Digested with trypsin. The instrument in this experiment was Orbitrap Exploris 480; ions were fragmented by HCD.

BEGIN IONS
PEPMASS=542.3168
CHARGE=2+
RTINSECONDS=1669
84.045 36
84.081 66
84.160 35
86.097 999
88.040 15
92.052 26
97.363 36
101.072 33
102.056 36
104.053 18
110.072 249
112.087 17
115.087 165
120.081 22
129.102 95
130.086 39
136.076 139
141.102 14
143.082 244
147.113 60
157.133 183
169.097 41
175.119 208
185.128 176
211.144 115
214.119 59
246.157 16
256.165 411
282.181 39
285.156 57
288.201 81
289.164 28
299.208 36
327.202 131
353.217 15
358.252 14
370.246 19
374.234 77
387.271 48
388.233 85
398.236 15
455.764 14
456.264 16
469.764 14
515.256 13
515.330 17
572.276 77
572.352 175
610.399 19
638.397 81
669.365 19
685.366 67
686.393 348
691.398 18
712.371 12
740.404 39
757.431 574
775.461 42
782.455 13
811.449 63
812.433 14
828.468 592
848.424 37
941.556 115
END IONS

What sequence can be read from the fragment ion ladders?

A precursor at m/z 542.3168 with charge 2+ means a neutral mass of 1082.619 Da.

y ions read from the C-terminal end; the starting point is water plus a proton (19.018):
y1 175.119: +156.101 = R
y2 288.201: +113.082 = L/I
y3 387.271: +99.070 = V
y4 515.330: +128.059 = Q
y5 572.352: +57.022 = G
y6 686.393: +114.041 = N
y7 757.431: +71.038 = A
y8 828.468: +71.037 = A
y9 941.556: +113.088 = L/I
Interval from the last y ion to the full peptide (MH+): 142.07 = maybe A + A

b ions, from the N-terminus, starting at a proton (1.007):
b2 143.082: +142.075 = maybe A + A
b3 256.165: +113.083 = L/I
b4 327.202: +71.037 = A
b5 398.236: +71.034 = A

Reading, N- to C-terminus: <142.075>LAANGQVLR (unresolved stretches are given as masses). L stands for leucine or isoleucine, which have the same mass.

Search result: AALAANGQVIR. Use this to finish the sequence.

- AA: calculated 142.074, observed 142.075
The peptide's calculated mass is 1082.620 Da.

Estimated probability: 99%
Marked peaks:
175.119  y1
288.201  y2
387.271  y3
515.330  y4
572.352  y5
686.393  y6
757.431  y7
828.468  y8
941.556  y9
143.082  b2
256.165  b3
327.202  b4
398.236  b5
370.246  y3-NH3
669.365  y6-NH3
740.404  y7-NH3
811.449  y8-NH3
115.087  a2
299.208  a4
157.133  AL-CO internal
185.128  AL internal
285.156  GQV internal
84.045  Imm-Q-NH3
86.097  Imm-L/I
101.072  Imm-Q
112.087  Imm-R-NH3